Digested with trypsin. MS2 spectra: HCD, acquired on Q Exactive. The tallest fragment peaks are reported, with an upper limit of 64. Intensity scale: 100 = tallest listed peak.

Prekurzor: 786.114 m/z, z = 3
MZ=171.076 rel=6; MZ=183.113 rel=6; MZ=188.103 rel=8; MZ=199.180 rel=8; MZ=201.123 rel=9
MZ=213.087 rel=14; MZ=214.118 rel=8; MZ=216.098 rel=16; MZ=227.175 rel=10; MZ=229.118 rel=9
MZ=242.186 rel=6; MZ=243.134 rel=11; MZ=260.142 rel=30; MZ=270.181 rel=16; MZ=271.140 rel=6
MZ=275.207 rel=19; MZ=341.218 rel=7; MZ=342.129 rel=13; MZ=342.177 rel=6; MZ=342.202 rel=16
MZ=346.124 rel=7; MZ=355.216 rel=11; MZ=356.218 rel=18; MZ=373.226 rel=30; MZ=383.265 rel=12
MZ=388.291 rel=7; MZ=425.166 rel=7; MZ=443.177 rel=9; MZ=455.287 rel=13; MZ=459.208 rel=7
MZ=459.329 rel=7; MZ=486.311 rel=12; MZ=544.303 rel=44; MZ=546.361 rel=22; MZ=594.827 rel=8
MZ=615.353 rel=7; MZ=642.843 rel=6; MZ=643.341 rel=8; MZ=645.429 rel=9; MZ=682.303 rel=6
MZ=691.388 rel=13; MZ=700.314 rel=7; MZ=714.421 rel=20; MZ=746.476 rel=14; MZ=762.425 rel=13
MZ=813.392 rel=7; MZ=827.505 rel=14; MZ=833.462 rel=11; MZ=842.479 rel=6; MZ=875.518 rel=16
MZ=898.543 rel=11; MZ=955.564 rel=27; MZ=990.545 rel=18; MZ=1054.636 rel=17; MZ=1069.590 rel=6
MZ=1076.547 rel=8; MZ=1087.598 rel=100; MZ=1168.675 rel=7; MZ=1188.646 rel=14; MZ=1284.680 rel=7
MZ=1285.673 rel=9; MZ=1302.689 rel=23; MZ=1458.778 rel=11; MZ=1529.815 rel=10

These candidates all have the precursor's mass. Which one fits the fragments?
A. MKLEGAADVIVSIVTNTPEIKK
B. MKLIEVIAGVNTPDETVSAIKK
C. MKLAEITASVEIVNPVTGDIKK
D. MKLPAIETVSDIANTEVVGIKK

The answer is B.

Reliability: high, 99%
Peaks accounted for:
  275.207 y2
  388.291 y3
  459.329 y4
  546.361 y5
  645.429 y6
  746.476 y7
  875.518 y8
  990.545 y9
  1087.598 y10
  544.303 y10^2
  1188.646 y11
  594.827 y11^2
  1302.689 y12
  1458.778 y14
  1529.815 y15
  260.142 b2
  373.226 b3
  486.311 b4
  615.353 b5
  714.421 b6
  827.505 b7
  898.543 b8
  955.564 b9
  1054.636 b10
  1168.675 b11
  1069.590 y10-H2O
  1284.680 y12-H2O
  1285.673 y12-NH3
  642.843 y12-H2O^2
  643.341 y12-NH3^2
  355.216 b3-H2O
  188.103 NT-CO internal
  199.180 LI-CO internal
  213.087 PD internal
  214.118 VN internal
  216.098 NT internal
  227.175 LI internal
  229.118 EV internal
  242.186 KL internal
  243.134 IE internal
  271.140 GVN internal
  341.218 VIAG internal
  342.129 PDE internal
  342.177 AGVN internal
  342.202 IEV internal
  346.124 DET internal
  356.218 LIE internal
  443.177 TPDE internal
  455.287 LIEV internal
Probably co-isolated: ISEEIGKTPVQVNEAAGFVVNR, charge 3, m/z 786.41; its peaks: b2 201.123, b4 459.208, y6 691.388, y7 762.425, y8 833.462, y10 1076.547